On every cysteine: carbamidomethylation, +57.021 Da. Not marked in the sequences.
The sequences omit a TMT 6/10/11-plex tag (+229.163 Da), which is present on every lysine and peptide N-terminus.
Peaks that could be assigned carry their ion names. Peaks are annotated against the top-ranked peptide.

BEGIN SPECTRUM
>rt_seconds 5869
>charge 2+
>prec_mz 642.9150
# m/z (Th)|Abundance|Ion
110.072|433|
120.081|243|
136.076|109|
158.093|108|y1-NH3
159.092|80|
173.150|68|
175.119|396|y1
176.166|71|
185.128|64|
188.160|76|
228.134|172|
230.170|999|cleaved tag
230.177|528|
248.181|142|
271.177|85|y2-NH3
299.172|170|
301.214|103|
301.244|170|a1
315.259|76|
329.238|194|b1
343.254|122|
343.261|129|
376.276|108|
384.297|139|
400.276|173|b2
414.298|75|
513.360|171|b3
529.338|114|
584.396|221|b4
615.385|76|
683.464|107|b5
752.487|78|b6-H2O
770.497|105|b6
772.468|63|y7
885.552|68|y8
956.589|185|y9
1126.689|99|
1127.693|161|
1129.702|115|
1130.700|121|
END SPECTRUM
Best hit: VALAVSLNLR (very strong)
Mods: only the fixed ones
Formula: C55[13C]4H106N15[15N]O15
Calculated mass: 1283.8128 Da
Intensity explained: 46%
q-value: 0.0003
Protein match: Mevalonate kinase (MVK, Q03426)
Taxon: Homo sapiens
Observed mass: 1283.815 Da
Order not fixed by the main ion series: L7-L9

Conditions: The sample was prepared from Homo sapiens. Recorded for this sample: run type: fraction series; material: cells; fraction: 8. Enzyme used for proteolysis: trypsin. For these measurements the instrument was Q Exactive HF and fragmentation was done by HCD.